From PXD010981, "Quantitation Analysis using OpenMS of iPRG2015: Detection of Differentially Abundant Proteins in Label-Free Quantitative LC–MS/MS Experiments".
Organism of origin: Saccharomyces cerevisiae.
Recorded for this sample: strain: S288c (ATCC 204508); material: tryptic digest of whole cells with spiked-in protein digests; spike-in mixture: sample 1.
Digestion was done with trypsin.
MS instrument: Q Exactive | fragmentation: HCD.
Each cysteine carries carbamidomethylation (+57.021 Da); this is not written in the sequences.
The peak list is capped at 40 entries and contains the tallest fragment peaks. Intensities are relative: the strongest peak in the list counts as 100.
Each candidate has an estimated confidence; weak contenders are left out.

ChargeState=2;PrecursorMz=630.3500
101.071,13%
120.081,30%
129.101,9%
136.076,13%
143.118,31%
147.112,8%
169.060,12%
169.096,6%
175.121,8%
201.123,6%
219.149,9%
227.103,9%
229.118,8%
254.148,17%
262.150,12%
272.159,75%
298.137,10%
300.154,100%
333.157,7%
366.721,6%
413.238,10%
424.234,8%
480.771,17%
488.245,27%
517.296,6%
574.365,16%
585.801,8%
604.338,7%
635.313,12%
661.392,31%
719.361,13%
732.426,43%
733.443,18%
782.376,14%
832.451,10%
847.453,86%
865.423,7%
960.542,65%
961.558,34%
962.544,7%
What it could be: {"[Acetyl]-SGIIDASSALRK": "secure"}
Formula: C53H94N16O19 | Calculated monoisotopic mass: 1258.6881 Da | Precursor mass error: -2.1 ppm | Bonds covered: 6 of 11 | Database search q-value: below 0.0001 | Source protein: Cell division control protein 11 (CDC11, P32458) | Protein positions: 2-13 | Taxon: Saccharomyces cerevisiae | Measured neutral mass: 1258.685 Da | Order not shown by the fragments: S1-I3, S8-R11
Fragment assignments:
101.071,13% <?>
120.081,30% <?>
129.101,9% <y1-H2O>
136.076,13% <?>
143.118,31% <?>
147.112,8% <y1>
169.060,12% <b2-H2O>
169.096,6% <?>
175.121,8% <?>
201.123,6% <int ID-CO>
219.149,9% <?>
227.103,9% <?>
229.118,8% <int ID>
254.148,17% <?>
262.150,12% <?>
272.159,75% <a3>
298.137,10% <?>
300.154,100% <b3>
333.157,7% <?>
366.721,6% <y7^2>
413.238,10% <b4>
424.234,8% <y8^2>
480.771,17% <y9^2>
488.245,27% <?>
517.296,6% <?>
574.365,16% <y5>
585.801,8% <?>
604.338,7% <?>
635.313,12% <?>
661.392,31% <y6>
719.361,13% <?>
732.426,43% <y7>
733.443,18% <?>
782.376,14% <?>
832.451,10% <?>
847.453,86% <y8>
865.423,7% <?>
960.542,65% <y9>
961.558,34% <?>
962.544,7% <?>